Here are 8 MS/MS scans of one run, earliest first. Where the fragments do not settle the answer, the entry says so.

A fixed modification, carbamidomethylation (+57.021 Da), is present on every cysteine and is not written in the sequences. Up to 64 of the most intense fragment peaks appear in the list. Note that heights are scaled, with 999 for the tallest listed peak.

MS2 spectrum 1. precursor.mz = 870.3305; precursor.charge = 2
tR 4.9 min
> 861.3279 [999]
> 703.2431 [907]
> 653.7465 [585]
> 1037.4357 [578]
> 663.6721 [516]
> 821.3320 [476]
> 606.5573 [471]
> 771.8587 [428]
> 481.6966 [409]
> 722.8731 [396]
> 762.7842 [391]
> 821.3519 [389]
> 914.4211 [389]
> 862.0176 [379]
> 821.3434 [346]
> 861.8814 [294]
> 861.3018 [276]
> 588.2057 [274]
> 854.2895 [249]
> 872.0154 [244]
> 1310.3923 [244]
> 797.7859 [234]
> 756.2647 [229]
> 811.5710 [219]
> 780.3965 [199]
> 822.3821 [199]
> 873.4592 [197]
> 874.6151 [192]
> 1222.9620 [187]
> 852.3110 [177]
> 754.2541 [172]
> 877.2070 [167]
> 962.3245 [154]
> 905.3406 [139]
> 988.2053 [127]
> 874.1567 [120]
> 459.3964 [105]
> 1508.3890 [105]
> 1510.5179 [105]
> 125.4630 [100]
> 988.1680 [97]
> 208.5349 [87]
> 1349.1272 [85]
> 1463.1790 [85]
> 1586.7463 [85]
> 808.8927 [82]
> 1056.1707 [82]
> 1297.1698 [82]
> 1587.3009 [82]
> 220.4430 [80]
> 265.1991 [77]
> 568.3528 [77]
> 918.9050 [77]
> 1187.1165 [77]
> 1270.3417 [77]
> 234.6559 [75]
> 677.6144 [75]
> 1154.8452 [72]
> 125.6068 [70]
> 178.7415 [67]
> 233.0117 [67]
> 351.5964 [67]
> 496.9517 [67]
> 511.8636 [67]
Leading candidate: KTDY(+79.97)DTREY(+79.97)SSSK
Certainty: leaning, 75%
Could also be: KTDY(+79.97)DTREYSSS(+79.97)K - doubtful, 5%
Too few site-determining ions to place the modification firmly.
Observed mass: 1738.646 Da
Fragment annotation, assuming the first: {"b4": 588.2057, "b5": 703.2431, "y12-NH3²⁺": 797.7859, "parent-H3PO4²⁺": 821.3434, "parent-H2O²⁺": 861.3279, "y8": 1037.4357, "y11": 1510.5179}

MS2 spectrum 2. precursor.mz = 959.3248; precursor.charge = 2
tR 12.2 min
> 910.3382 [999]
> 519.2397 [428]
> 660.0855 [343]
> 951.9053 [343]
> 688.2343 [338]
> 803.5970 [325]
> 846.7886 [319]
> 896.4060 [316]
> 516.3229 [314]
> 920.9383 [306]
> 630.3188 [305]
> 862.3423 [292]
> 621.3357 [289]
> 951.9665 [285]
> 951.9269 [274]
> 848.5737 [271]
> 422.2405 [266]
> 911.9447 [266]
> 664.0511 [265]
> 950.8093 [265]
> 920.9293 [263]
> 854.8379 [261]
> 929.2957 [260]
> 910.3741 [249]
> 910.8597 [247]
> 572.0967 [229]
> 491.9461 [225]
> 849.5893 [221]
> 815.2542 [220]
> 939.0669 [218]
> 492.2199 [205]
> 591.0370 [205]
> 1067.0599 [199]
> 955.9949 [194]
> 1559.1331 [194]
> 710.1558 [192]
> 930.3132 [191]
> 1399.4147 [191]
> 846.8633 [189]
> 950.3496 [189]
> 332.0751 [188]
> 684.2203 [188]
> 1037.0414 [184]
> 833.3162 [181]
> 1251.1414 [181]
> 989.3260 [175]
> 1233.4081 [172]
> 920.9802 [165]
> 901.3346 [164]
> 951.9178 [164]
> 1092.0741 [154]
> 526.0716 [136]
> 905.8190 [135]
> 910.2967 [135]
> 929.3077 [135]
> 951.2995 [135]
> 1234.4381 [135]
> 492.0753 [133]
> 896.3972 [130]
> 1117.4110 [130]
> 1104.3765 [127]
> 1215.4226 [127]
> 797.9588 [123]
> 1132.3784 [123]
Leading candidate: KS(+79.97)DASDMNSDTS(+79.97)PSCR
Certainty: tentative, 50%
Could also be: KSDAS(+79.97)DMNSDTS(+79.97)PSCR - doubtful, 30%; KS(+79.97)DASDMNS(+79.97)DTSPSCR - doubtful, 5%
Too few site-determining ions to place the modification firmly.
Observed mass: 1916.635 Da
Fragment annotation, assuming the first: {"y4": 519.2397, "b6": 684.2203, "b7": 815.2542, "parent-H3PO4²⁺": 910.3382, "b8": 929.3077, "parent-NH3²⁺": 950.8093, "y8": 989.3260, "y10": 1234.4381, "b12": 1399.4147}

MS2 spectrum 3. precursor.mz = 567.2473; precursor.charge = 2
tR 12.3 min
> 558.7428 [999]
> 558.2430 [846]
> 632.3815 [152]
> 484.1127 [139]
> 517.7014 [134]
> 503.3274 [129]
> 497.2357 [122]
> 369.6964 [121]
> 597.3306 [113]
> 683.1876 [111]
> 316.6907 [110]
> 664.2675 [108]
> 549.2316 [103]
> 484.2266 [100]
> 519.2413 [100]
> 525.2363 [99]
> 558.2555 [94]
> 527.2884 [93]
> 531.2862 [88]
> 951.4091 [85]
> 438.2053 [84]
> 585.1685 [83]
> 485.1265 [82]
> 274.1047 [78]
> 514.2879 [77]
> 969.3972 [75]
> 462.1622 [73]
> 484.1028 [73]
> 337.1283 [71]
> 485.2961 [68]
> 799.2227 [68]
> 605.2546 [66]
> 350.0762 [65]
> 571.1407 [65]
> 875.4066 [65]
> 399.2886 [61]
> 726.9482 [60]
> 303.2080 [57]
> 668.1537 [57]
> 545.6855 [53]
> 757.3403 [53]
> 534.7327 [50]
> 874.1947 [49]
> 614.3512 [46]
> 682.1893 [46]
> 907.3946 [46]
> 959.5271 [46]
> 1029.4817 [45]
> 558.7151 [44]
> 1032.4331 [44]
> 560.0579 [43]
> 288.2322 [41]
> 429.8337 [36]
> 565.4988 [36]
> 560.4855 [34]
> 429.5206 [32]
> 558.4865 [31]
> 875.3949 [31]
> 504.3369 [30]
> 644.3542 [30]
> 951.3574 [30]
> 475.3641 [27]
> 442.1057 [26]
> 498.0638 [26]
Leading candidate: EEY(+79.97)ESLRK
Certainty: confident, 98%
Calculated mass: 1132.4802 Da
Observed mass: 1132.480 Da
Order not fixed by the main ion series: S5-L6, R7-K8
Fragment annotation: {"y2": 303.2080, "y5²⁺": 316.6907, "y6²⁺": 438.2053, "b3-H2O": 484.1127, "y4": 503.3274, "parent-H2O²⁺": 558.2430, "parent-NH3²⁺": 558.7428, "y5-H2O": 614.3512, "y5": 632.3815, "y6": 875.4066}

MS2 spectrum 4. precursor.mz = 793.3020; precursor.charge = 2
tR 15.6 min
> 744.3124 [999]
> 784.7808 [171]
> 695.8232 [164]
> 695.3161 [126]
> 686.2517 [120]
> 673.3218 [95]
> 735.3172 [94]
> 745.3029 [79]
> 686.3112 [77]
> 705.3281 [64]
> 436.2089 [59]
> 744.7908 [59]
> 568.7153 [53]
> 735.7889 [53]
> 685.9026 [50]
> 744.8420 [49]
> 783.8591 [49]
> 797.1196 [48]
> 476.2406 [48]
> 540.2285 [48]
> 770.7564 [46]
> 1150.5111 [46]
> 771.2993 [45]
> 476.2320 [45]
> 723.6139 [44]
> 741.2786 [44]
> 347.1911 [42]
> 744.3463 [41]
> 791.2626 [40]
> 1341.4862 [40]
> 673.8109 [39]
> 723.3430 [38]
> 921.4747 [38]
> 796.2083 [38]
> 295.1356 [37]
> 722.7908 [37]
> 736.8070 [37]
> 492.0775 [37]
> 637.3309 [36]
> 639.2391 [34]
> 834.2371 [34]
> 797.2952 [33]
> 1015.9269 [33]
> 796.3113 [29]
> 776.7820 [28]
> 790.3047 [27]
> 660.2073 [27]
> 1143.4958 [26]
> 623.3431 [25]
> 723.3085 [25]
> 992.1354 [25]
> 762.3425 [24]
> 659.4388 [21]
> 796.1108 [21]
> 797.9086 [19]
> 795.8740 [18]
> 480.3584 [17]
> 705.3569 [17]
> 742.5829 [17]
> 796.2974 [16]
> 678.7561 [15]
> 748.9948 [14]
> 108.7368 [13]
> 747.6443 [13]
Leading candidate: NTS(+79.97)RQES(+79.97)FEAEK
Certainty: tentative, 55%
Could also be: NT(+79.97)SRQES(+79.97)FEAEK - doubtful, 35%
Too few site-determining ions to place the modification firmly.
Observed mass: 1584.589 Da
Fragment annotation, assuming the first: {"y3": 347.1911, "y4": 476.2320, "parent-H3PO4²⁺": 744.3124, "parent-NH3²⁺": 784.7808, "y6": 790.3047, "b6": 796.2974, "b11-H3PO4": 1341.4862}

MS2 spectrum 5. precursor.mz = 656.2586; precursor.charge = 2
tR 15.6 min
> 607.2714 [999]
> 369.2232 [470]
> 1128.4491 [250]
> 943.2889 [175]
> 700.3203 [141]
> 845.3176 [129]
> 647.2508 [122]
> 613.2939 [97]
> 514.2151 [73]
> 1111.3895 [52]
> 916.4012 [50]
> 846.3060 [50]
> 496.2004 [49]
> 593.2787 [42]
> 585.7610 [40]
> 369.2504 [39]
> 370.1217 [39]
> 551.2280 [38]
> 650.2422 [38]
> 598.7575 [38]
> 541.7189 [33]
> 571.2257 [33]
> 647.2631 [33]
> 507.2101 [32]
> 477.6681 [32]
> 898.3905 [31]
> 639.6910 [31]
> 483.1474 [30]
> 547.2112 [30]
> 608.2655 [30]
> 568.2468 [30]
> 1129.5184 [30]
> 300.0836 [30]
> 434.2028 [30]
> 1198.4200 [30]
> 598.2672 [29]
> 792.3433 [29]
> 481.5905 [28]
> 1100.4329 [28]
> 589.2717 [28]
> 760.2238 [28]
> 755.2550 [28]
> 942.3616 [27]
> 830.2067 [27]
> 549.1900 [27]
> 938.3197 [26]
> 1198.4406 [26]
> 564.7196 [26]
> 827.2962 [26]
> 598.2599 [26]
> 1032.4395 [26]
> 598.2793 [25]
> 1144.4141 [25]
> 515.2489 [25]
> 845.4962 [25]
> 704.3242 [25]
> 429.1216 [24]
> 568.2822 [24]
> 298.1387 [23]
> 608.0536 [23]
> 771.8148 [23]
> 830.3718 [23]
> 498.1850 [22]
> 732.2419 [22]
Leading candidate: ISDS(+79.97)ESEDPPR
Certainty: fairly confident, 85%
Could also be: IS(+79.97)DSESEDPPR - doubtful, 10%
Too few site-determining ions to place the modification firmly.
Calculated mass: 1310.5028 Da
Observed mass: 1310.503 Da
Order not fixed by the main ion series: D3-S4, E7-D8, P9-R11
Fragment annotation, assuming the first: {"b3-H2O": 298.1387, "y3": 369.2232, "b4": 483.1474, "y9-H3PO4²⁺": 507.2101, "b5-H3PO4": 514.2151, "parent-H3PO4²⁺": 607.2714, "y5": 613.2939, "parent-H2O²⁺": 647.2508, "y6": 700.3203, "b8-H3PO4": 845.3176, "y8-H3PO4": 898.3905, "b9-H3PO4": 942.3616, "b8": 943.2889, "y9": 1111.3895, "y10": 1198.4200}

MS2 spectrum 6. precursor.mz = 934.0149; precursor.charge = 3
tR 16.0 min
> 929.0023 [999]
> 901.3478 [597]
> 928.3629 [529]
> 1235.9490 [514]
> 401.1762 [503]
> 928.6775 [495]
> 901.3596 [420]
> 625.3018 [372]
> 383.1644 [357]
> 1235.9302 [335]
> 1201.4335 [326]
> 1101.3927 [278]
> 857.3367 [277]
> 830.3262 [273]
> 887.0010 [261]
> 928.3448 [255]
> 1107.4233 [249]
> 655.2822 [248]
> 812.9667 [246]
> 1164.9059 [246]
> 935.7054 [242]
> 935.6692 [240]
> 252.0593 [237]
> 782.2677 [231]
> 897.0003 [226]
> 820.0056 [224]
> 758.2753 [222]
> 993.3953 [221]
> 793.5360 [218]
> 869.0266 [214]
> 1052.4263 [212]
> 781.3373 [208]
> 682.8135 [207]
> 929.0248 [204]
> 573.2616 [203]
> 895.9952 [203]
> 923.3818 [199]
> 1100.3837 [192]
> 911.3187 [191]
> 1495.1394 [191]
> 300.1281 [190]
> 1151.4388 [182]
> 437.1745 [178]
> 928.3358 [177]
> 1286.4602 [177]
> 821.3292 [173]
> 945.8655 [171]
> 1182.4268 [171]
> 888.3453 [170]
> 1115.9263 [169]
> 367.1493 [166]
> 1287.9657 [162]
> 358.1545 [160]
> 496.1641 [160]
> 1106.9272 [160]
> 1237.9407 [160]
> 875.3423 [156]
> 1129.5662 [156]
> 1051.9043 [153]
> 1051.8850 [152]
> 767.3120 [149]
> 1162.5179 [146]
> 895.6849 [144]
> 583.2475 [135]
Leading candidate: NNTAAETEDDESDGEDRGGGTS(+79.97)GS(+79.97)LR
Certainty: doubtful, 15%
Could also be: NNTAAET(+79.97)EDDESDGEDRGGGTS(+79.97)GSLR - doubtful, 10%; NNTAAET(+79.97)EDDESDGEDRGGGTSGS(+79.97)LR - doubtful, 10%; NNTAAETEDDESDGEDRGGGT(+79.97)SGS(+79.97)LR - doubtful, 10%
Too few site-determining ions to place the modification firmly.
Observed mass: 2799.023 Da
Fragment annotation, assuming the first: {"b4-H2O": 383.1644, "b4": 401.1762, "b6-H2O": 583.2475, "y16-H3PO4²⁺": 821.3292, "y25³⁺": 895.9952, "parent-H3PO4³⁺": 901.3478, "parent-NH3³⁺": 928.3358, "b9-H2O": 928.3629, "parent-NH3³⁺ isotope": 928.6775, "y20²⁺": 1100.3837, "y10": 1107.4233, "y21-H3PO4²⁺": 1115.9263, "y22-H3PO4²⁺": 1151.4388, "y21²⁺": 1164.9059, "y23²⁺": 1235.9490, "y24²⁺": 1286.4602}

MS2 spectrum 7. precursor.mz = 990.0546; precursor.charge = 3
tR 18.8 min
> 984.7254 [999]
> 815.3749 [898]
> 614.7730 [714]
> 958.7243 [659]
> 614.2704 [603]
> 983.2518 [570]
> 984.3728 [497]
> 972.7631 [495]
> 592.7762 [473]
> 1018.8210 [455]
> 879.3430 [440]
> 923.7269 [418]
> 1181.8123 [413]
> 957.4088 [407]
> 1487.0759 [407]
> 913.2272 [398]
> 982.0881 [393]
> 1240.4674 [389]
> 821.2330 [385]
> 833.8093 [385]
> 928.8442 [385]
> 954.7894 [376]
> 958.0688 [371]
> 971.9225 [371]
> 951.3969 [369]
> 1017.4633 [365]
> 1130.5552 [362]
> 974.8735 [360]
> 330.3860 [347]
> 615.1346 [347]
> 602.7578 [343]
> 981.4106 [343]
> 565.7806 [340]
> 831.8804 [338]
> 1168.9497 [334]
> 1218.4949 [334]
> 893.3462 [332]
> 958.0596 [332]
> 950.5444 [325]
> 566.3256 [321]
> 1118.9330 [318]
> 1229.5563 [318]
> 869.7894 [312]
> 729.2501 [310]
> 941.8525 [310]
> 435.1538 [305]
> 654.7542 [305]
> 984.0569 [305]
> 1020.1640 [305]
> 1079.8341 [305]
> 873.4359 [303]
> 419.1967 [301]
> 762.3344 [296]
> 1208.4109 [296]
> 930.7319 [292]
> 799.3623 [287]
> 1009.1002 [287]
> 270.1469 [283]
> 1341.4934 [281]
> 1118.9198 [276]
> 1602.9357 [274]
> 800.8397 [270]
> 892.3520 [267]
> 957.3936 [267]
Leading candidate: SSLSNNECGSLDKTSPEM(+15.99)SNS(+79.97)NNDER
Certainty: doubtful, 25%
Could also be: SSLSNNECGSLDKTS(+79.97)PEM(+15.99)SNSNNDER - doubtful, 15%; SSLSNNECGSLDKTSPEM(+15.99)S(+79.97)NSNNDER - doubtful, 15%
Too few site-determining ions to place the modification firmly.
Observed mass: 2967.142 Da
Fragment annotation, assuming the first: {"b3-H2O": 270.1469, "y3": 419.1967, "y12-H2O²⁺": 729.2501, "b8": 892.3520, "parent-H3PO4³⁺": 957.3936, "parent-H2O³⁺": 984.0569, "parent-NH3³⁺": 984.3728, "y19²⁺": 1118.9330, "y21²⁺": 1240.4674}

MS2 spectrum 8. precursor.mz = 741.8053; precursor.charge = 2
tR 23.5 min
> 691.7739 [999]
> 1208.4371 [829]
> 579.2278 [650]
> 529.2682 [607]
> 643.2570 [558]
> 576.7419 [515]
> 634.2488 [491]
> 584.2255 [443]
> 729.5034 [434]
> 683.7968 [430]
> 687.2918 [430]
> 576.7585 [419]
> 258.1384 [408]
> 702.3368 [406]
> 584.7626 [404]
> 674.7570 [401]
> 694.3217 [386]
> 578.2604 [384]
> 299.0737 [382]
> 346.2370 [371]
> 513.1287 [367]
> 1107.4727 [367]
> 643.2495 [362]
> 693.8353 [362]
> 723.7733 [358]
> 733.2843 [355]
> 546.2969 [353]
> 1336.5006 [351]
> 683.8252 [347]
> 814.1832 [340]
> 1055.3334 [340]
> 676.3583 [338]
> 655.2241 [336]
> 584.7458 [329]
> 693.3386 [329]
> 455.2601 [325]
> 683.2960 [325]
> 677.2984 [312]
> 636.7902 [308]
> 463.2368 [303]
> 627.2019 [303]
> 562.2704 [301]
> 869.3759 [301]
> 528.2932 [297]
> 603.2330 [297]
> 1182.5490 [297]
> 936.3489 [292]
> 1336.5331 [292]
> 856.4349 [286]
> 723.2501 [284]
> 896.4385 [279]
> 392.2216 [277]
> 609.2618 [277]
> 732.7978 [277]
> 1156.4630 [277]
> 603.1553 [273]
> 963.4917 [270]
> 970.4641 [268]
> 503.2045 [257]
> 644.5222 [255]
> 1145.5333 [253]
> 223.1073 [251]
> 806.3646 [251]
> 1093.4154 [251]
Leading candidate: (-17.03)-QGTY(+79.97)GGYFRDQK
Certainty: fairly confident, 95%
Calculated mass: 1481.5977 Da
Observed mass: 1481.596 Da
Order not fixed by the main ion series: Q1-Y4, Y7-F8
Fragment annotation: {"b4": 513.1287, "y4-H2O": 528.2932, "y4-NH3": 529.2682, "y4": 546.2969, "parent-H2O²⁺": 732.7978, "parent-NH3²⁺": 733.2843, "y6": 856.4349, "y7-NH3": 896.4385, "y8": 970.4641, "b9": 1093.4154, "b10": 1208.4371, "b11": 1336.5006}

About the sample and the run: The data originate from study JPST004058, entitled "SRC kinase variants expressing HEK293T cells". The sample analysed here came from Homo sapiens. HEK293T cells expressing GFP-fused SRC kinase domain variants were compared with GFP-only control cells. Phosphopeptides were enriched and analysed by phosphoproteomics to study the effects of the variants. The sample: strain: HEK293T; material: cell lysate; extract: TiO2 phosphopeptide enrichment. Digestion protease: trypsin.